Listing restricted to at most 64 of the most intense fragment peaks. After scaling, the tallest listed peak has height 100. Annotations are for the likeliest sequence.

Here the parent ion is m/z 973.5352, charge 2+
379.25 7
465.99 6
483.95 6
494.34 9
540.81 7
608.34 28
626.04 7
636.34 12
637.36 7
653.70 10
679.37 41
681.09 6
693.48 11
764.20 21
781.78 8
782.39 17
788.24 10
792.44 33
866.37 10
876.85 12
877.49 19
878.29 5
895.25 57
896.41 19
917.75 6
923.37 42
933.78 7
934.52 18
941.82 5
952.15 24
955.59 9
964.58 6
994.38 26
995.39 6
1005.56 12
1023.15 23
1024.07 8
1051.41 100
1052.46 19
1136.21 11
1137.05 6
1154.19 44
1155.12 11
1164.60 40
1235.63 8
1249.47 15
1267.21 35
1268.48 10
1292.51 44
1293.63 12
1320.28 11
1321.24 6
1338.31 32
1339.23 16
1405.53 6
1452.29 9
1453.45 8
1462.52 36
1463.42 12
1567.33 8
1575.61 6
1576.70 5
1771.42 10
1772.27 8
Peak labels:
  379.25 y3 +GFR
  494.34 y4 +D
  608.34 y5 +N
  679.37 y6 +A
  792.44 y7 +L
  923.37 y8 +M
  994.38 y9 +A
  1051.41 y10 +G
  1164.60 y11 +I
  1235.63 y12 +A
  1292.51 y13 +G
  1405.53 y14 +L
  1462.52 y15 +G
  1575.61 y16 +I
  788.24 y16(2+)
  866.37 y18(2+) +GV
  782.39 b9
  895.25 b10 +I
  636.34 b7-H2O
  693.48 b8-H2O
  764.20 b9-H2O
  877.49 b10-H2O
  934.52 b11-H2O
  1005.56 b12-H2O
  1249.47 b14-H2O
  964.58 p-H2O(2+)
  878.29 b10-H2O isotope
  896.41 b10 isotope
  995.39 y9 isotope
  1052.46 y10 isotope
  1293.63 y13 isotope
  1463.42 y15 isotope
  1576.70 y16 isotope
Call: TLGVIGLGAIGAMLANDGFR (confident, 99%)
Modified residues: none
Mass error: +5.3 ppm
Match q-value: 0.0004
Observed mass: 1945.056 Da

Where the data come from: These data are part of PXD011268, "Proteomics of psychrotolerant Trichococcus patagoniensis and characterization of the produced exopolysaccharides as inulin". Source organism: Trichococcus patagoniensis. The digestion used trypsin. How were the spectra acquired? On LTQ Orbitrap, using CID. Fragment masses are of low resolution, good to about 0.5 m/z.